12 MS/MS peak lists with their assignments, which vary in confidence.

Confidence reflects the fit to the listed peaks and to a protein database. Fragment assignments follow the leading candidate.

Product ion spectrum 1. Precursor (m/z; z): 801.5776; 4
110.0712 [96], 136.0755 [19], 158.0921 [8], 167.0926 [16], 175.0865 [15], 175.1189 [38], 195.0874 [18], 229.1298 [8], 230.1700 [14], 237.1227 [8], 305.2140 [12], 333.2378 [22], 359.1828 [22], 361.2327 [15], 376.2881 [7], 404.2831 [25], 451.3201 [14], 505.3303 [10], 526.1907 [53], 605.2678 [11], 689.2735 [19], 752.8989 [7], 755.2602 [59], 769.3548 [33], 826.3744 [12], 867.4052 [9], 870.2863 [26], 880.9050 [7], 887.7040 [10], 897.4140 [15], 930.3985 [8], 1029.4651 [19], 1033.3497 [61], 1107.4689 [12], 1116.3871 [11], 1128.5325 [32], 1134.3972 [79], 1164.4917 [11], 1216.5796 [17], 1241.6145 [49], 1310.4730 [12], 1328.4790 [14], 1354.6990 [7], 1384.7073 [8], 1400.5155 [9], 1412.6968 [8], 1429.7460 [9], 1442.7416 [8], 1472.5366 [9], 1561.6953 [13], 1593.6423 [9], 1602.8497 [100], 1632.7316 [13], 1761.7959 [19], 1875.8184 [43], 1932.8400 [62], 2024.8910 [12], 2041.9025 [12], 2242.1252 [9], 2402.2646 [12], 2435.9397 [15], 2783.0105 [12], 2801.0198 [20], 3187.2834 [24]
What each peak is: 110.0712: H immonium; 1134.3972: y8; 1932.8400: b15; 1033.3497: y7; 755.2602: y5; 526.1907: y3; 1875.8184: b14; 175.1189: y1; 769.3548: b4; 870.2863: y6; 404.2831: b1; 359.1828: y2-H2O; 136.0755: Y immonium; 195.0874: internal GH; 1216.5796: b8; 167.0926: internal GH-CO; 897.4140: b6; 1328.4790: y10; 1561.6953: b11; 1632.7316: b12; 1310.4730: y10-H2O; 826.3744: b5; 305.2140: cleaved tag; 2783.0105: y23-NH3; 1116.3871: y8-H2O; 505.3303: b2; 1400.5155: y23(2+); 1384.7073: a10; 1412.6968: b10; 158.0921: y1-NH3; 880.9050: b13(2+); 376.2881: a1
Peptide candidates:
1. [+304.2071]-VTC[+45.9877]DGAYRPVC[+45.9877]AQDGHTYDNDC[+45.9877]W[+15.9949]R (40%)

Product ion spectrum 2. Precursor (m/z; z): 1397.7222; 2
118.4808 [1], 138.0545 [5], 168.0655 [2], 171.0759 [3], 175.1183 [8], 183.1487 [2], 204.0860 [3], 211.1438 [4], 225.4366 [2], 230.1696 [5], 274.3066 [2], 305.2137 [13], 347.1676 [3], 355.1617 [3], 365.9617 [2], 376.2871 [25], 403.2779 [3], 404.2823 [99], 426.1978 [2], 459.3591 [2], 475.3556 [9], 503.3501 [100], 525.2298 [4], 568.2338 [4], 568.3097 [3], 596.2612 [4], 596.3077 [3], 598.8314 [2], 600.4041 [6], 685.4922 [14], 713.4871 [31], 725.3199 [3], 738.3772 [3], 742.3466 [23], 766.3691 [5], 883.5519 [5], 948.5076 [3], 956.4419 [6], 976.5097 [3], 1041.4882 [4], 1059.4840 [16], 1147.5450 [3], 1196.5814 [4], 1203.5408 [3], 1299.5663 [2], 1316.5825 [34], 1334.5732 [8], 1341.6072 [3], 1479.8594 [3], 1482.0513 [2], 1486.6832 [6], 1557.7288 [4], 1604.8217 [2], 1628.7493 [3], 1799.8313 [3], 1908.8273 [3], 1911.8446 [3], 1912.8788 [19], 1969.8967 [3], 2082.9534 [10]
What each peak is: 503.3501: b2; 404.2823: b1; 1316.5825: y13; 713.4871: b4; 376.2871: a1; 742.3466: y7; 1059.4840: y10; 685.4922: a4; 305.2137: cleaved tag; 475.3556: a2; 175.1183: y1; 600.4041: b3; 956.4419: y20(2+); 1486.6832: y15; 883.5519: b6; 568.2338: internal P(+15.99)GPQGD; 525.2298: internal P(+15.99)GP(+15.99)P(+15.99)GA; 211.1438: internal PL; 1041.4882: y22(2+); 1557.7288: y16; 1628.7493: y17; 1203.5408: y12; 355.1617: internal P(+15.99)P(+15.99)GA; 171.0759: internal P(+15.99)G; 725.3199: y7-NH3; 347.1676: y3; 183.1487: internal PL-CO; 426.1978: internal P(+15.99)P(+15.99)GAA; 1299.5663: y13-NH3
Peptide candidates:
1. (+304.21)-VVPLP(+15.99)GP(+15.99)P(+15.99)GAAGLP(+15.99)GSP(+15.99)GFP(+15.99)GPQGDR (70%)

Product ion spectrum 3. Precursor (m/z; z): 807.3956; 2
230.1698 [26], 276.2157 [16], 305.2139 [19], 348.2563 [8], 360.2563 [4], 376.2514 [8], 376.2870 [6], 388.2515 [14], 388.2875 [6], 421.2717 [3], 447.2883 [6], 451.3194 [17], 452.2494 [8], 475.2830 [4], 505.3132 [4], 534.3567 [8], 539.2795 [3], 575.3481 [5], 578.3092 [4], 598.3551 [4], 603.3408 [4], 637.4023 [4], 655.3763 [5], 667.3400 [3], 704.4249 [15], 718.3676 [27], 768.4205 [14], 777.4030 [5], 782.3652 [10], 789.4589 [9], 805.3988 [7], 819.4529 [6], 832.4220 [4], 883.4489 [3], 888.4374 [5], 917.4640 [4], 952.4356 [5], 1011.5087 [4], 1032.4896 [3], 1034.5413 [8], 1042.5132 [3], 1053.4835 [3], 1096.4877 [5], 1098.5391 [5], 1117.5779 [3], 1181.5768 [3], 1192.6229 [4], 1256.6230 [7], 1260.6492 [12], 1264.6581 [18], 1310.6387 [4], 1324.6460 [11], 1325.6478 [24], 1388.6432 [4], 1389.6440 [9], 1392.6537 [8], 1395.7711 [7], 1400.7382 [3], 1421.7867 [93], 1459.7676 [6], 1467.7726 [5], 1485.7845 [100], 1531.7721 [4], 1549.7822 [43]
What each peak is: 718.3676: b4-CH4SO; 305.2139: cleaved tag; 451.3194: y1; 782.3652: b4; 452.2494: b1; 805.3988: b5-CH4SO; 832.4220: y4; 603.3408: b3-CH4SO; 475.2830: b2-CH4SO; 539.2795: b2; 667.3400: b3
Peptide candidates:
1. (+304.21)-M(+15.99)SQDSM(+31.99)MK(+304.21) (25%)
2. (+304.21)-M(+15.99)SQDSMM(+31.99)K(+304.21) (15%)

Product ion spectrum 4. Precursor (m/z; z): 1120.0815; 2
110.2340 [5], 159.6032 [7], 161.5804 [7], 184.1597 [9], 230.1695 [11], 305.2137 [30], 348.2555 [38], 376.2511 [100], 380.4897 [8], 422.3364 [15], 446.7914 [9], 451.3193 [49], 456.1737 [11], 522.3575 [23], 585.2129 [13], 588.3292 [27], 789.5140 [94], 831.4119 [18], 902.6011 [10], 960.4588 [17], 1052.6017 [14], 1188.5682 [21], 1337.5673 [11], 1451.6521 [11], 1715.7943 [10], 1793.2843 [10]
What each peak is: 376.2511: b1; 789.5140: y5; 451.3193: y1; 348.2555: a1; 305.2137: cleaved tag; 588.3292: b3; 522.3575: y2; 1188.5682: b8; 831.4119: b5; 960.4588: b6; 585.2129: internal PDQDE; 456.1737: internal PDQD; 1337.5673: b9; 902.6011: y6
Peptide candidates:
1. [+304.2071]-APDQDEIDC[+45.9877]LPGLAK[+304.2071] (90%)

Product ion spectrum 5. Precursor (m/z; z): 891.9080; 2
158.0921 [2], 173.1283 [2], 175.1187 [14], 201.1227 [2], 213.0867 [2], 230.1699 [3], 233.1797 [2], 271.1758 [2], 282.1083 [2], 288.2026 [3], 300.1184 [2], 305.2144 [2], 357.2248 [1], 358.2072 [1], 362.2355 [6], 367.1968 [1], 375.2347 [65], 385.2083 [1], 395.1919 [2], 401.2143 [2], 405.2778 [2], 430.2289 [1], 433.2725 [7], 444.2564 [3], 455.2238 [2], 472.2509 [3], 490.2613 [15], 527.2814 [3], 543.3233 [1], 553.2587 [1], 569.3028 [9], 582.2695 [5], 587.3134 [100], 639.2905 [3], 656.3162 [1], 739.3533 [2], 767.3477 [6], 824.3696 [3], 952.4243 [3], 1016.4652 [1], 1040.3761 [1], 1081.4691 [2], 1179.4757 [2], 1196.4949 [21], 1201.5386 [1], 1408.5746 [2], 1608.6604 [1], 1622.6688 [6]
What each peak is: 587.3134: y5; 375.2347: y3; 1196.4949: b9; 490.2613: y4; 175.1187: y1; 569.3028: y5-H2O; 433.2725: b2; 767.3477: b5; 362.2355: b1; 582.2695: b3; 472.2509: y4-H2O; 824.3696: b6; 639.2905: b4; 952.4243: b7; 288.2026: y2; 405.2778: a2; 1081.4691: b8; 173.1283: internal SL-CO; 300.1184: internal PN[+0.9840]S; 1408.5746: b11; 271.1758: y2-NH3; 158.0921: y1-NH3; 305.2144: cleaved tag; 1179.4757: b9-NH3; 739.3533: a5; 213.0867: internal DP; 201.1227: internal SL; 282.1083: internal PN[+0.9840]S-H2O; 357.2248: y3-H2O; 358.2072: y3-NH3; 1016.4652: y9; 1201.5386: y11
Peptide candidates:
1. [+304.2071]-GAC[+45.9877]GQGQEDPN[+0.9840]SLR (90%)

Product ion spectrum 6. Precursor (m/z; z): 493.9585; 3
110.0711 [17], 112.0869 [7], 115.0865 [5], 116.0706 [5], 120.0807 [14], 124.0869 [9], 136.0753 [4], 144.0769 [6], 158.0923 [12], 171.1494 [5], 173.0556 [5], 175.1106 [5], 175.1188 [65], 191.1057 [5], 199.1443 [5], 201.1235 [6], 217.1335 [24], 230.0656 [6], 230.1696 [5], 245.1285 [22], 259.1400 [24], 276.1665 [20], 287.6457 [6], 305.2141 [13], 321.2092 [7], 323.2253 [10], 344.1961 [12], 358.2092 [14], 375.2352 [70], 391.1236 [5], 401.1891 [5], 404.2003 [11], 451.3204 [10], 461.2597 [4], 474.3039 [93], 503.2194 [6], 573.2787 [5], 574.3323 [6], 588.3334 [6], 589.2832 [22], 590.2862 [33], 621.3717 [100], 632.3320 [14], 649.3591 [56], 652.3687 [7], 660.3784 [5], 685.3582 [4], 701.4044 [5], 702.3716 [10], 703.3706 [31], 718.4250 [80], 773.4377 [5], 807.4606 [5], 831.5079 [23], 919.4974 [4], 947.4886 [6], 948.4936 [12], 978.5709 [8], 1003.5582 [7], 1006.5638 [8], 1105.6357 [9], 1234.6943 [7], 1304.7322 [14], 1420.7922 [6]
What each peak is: none made
Peptide candidates: unassigned

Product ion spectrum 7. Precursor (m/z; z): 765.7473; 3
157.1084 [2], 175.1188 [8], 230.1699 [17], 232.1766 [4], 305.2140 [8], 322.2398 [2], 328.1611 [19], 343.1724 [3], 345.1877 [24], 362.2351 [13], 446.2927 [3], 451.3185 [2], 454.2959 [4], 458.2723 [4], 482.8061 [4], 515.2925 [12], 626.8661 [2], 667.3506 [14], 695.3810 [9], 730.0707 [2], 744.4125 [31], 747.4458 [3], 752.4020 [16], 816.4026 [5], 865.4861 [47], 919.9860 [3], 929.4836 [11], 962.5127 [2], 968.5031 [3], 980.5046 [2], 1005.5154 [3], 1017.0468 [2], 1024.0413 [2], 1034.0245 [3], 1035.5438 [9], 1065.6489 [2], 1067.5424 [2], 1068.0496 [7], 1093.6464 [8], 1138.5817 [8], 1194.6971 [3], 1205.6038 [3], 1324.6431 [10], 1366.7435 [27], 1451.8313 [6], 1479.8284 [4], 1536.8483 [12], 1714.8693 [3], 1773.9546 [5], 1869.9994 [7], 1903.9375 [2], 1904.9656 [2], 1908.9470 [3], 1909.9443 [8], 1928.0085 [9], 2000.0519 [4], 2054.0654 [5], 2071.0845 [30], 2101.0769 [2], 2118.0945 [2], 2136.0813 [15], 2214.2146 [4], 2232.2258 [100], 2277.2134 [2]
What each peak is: 865.4861: y9-CH4SO; 744.4125: parent-CH4SO(3+); 1366.7435: b8; 345.1877: y3; 328.1611: y3-NH3; 752.4020: y8-CH4SO; 362.2351: b1; 515.2925: y5; 1536.8483: b10; 929.4836: y9; 1324.6431: y14-CH4SO; 695.3810: y7-CH4SO; 305.2140: cleaved tag; 1138.5817: y12-CH4SO; 175.1188: y1; 1093.6464: b5; 1869.9994: y16-CH4SO; 1451.8313: a9; 1773.9546: b13-CH4SO; 816.4026: y8; 454.2959: b3(2+); 1479.8284: b9; 482.8061: b4(2+); 458.2723: y4; 1194.6971: b6; 1065.6489: a5; 1024.0413: b15-NH3(2+); 157.1084: y1-H2O
Peptide candidates:
1. (+304.21)-GP(+15.99)K(+304.21)GETGDIGPM(+15.99)GLP(+15.99)GR (60%)
2. (+304.21)-GP(+15.99)K(+304.21)GETGDIGP(+15.99)MGLP(+15.99)GR (15%)

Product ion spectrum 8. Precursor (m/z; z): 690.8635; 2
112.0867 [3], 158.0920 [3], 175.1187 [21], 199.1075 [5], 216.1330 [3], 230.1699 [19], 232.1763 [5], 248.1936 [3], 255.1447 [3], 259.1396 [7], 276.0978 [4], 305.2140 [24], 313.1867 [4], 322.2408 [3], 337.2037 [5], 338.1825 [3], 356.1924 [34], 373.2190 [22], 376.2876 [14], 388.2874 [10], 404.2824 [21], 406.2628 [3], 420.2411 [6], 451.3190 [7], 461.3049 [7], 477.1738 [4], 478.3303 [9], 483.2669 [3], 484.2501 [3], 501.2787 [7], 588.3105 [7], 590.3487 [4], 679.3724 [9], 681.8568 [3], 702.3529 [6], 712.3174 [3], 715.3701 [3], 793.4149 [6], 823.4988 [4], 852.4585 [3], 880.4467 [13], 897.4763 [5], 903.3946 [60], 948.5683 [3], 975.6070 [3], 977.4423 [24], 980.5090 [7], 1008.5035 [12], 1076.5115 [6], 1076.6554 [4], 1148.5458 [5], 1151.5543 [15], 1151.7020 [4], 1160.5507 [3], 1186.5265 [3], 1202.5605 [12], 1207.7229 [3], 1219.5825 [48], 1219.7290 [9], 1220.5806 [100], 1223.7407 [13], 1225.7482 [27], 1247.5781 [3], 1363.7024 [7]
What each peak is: 903.3946: y7-NH3; 356.1924: y3-NH3; 305.2140: cleaved tag; 977.4423: y8; 373.2190: y3; 175.1187: y1; 404.2824: b1; 376.2876: a1; 880.4467: b5; 1008.5035: b6; 679.3724: b3; 259.1396: y2-NH3; 588.3105: y5; 501.2787: y4; 461.3049: b2; 980.5090: a6; 793.4149: b4; 702.3529: y6; 199.1075: internal PT; 477.1738: internal GW(+31.99)NS; 276.0978: internal GW(+31.99); 158.0920: y1-NH3; 852.4585: a5; 483.2669: y4-H2O; 484.2501: y4-NH3; 112.0867: R-NH3 immonium; 681.8568: parent-H2O(2+)
Peptide candidates:
1. (+304.21)-VGW(+31.99)NSQPTR (90%)
PTMs: a TMTpro tag on the N-terminus and dioxidation on W3 | Monoisotopic mass: 1379.7118 Da | Order not fixed by the main ion series: P7-T8

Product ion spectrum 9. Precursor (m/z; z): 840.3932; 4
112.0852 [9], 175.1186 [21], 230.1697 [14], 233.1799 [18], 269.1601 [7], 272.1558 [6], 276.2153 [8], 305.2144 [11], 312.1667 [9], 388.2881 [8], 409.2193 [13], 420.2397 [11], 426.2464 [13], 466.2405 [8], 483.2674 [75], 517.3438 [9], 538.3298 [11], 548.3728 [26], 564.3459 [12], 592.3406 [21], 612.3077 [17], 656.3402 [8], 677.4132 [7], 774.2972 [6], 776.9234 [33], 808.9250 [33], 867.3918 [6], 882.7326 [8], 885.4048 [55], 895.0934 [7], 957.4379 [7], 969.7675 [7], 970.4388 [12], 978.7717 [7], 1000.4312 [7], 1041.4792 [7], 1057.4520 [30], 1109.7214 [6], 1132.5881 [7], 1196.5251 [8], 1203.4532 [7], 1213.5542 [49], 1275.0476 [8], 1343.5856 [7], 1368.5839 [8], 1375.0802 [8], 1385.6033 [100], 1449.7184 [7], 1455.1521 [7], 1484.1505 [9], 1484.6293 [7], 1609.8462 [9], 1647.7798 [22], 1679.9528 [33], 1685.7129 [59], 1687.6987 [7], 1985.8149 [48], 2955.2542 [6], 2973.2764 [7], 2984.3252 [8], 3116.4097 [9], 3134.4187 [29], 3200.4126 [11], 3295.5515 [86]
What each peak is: 1385.6033: y14; 483.2674: y5; 1685.7129: y17; 885.4048: y9; 1213.5542: y12; 1985.8149: y20; 1057.4520: y11; 592.3406: b3-CH4SO; 175.1186: y1; 612.3077: y6; 409.2193: y4-NH3; 426.2464: y4; 305.2144: cleaved tag; 112.0852: R-NH3 immonium; 1609.8462: b10-CH4SO; 312.1667: y3-NH3; 656.3402: b3; 1368.5839: y14-NH3; 466.2405: y5-NH3; 1196.5251: y12-NH3; 1343.5856: y24-NH3(2+); 969.7675: y26(3+); 1000.4312: y10; 867.3918: y9-H2O
Peptide candidates:
1. (+304.21)-M(+15.99)GFP(+15.99)GK(+304.21)DGQDGQDGDRGDSGEEGPPGR (70%)

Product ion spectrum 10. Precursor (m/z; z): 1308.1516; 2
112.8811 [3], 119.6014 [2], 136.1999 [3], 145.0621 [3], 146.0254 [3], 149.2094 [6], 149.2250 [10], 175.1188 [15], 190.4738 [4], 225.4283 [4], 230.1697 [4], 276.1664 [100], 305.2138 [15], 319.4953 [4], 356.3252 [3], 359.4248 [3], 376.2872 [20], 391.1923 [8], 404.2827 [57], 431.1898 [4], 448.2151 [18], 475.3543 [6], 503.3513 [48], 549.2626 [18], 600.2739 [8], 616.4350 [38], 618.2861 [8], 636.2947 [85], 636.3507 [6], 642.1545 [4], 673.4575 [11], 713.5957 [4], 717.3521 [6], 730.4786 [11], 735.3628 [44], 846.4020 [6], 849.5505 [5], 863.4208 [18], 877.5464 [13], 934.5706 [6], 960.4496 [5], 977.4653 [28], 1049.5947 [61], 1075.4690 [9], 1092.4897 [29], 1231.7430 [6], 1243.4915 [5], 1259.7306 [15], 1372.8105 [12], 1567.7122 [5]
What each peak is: 276.1664: y2; 636.2947: y6; 1049.5947: b8; 404.2827: b1; 503.3513: b2; 735.3628: y7; 616.4350: b3; 1092.4897: y10; 977.4653: y9; 376.2872: a1; 863.4208: y8; 549.2626: y5; 448.2151: y4; 305.2138: cleaved tag; 1259.7306: b10; 175.1188: y1; 877.5464: b6; 1372.8105: b11; 730.4786: b5; 673.4575: b4; 1075.4690: y10-NH3; 391.1923: y3; 618.2861: y6-H2O; 1231.7430: a10; 934.5706: b7; 717.3521: y7-H2O; 475.3543: a2; 846.4020: y8-NH3; 849.5505: a6; 431.1898: y4-NH3
Peptide candidates:
1. [+304.2071]-VVIGGFGDPLIC[+45.9877]DNQVSTGDTR as its M+2 isotope (90%)

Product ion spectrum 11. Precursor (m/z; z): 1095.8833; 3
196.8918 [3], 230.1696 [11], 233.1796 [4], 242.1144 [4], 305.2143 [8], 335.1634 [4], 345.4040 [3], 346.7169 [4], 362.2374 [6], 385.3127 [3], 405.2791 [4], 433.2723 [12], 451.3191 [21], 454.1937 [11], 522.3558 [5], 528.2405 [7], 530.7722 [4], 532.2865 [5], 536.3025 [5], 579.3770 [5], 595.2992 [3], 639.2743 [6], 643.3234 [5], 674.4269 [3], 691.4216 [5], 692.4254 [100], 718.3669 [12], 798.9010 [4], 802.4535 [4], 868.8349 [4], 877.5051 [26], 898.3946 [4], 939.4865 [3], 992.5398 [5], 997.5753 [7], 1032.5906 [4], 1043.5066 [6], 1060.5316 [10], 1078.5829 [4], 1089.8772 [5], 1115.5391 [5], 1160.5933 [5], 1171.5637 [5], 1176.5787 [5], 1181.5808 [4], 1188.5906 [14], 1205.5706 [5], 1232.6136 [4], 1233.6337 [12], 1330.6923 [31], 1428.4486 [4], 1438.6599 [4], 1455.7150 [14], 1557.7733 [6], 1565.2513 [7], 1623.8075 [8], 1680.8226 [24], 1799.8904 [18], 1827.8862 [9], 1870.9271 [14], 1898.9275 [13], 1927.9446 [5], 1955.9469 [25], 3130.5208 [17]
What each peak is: 692.4254: y4; 1330.6923: y11; 877.5051: y6; 1955.9469: b19; 1680.8226: b16; 451.3191: y1; 1799.8904: a17; 1870.9271: y18-NH3; 1188.5906: b10; 1455.7150: b13; 1898.9275: b18; 1233.6337: y10; 433.2723: b2; 718.3669: b5; 454.1937: internal PP(+15.99)GAD; 1060.5316: b8; 1827.8862: b17; 305.2143: cleaved tag; 1623.8075: b15; 362.2374: b1; 1043.5066: b8-NH3; 643.3234: b11(2+); 992.5398: y7; 1160.5933: a10; 522.3558: y2; 1171.5637: b10-NH3; 532.2865: y8(2+); 579.3770: y3; 1089.8772: parent-H2O(3+); 1927.9446: a19; 405.2791: a2; 530.7722: b8(2+); 242.1144: internal QP(+15.99); 346.7169: y4(2+)
Peptide candidates:
1. (+304.21)-GAP(+15.99)GDRGEAGPP(+15.99)GPAGFAGPP(+15.99)GADGQP(+15.99)GAK(+304.21) (70%)

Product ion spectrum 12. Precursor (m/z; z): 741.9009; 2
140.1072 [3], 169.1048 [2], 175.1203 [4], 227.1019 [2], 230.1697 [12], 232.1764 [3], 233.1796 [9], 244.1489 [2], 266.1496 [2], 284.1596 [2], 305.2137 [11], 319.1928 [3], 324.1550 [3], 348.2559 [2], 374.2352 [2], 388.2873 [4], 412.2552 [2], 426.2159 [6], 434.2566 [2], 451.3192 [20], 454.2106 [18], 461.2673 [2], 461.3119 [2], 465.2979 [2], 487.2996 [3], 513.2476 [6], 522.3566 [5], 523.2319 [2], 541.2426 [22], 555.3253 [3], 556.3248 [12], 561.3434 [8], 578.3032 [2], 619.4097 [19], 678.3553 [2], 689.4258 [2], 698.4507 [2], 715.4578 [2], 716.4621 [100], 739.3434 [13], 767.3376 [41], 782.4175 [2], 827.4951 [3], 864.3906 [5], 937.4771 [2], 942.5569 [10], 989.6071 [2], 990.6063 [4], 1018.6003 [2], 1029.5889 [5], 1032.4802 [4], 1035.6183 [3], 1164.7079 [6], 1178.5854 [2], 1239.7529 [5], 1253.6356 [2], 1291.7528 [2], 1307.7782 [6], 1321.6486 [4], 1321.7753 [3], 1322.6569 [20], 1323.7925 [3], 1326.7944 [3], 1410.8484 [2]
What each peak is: 716.4621: y4; 767.3376: b4; 541.2426: b2; 451.3192: y1; 619.4097: y3; 454.2106: b1; 739.3434: a4; 305.2137: cleaved tag; 942.5569: y6; 426.2159: a1; 513.2476: a2; 522.3566: y2; 864.3906: b5; 1029.5889: y7; 1032.4802: b7; 827.4951: y5-H2O; 324.1550: internal PEP; 227.1019: internal PE; 698.4507: y4-H2O; 523.2319: b2-H2O; 266.1496: internal PPA
Peptide candidates:
1. [+304.2071]-C[+45.9877]SPEPPAK[+304.2071] (90%)

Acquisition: Sample origin: Mus musculus. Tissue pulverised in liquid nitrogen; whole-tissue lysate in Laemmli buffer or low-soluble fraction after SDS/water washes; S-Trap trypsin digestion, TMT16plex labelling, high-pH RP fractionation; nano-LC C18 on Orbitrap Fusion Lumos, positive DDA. Enzymatic digestion was performed using trypsin. Spectra from Orbitrap Fusion Lumos.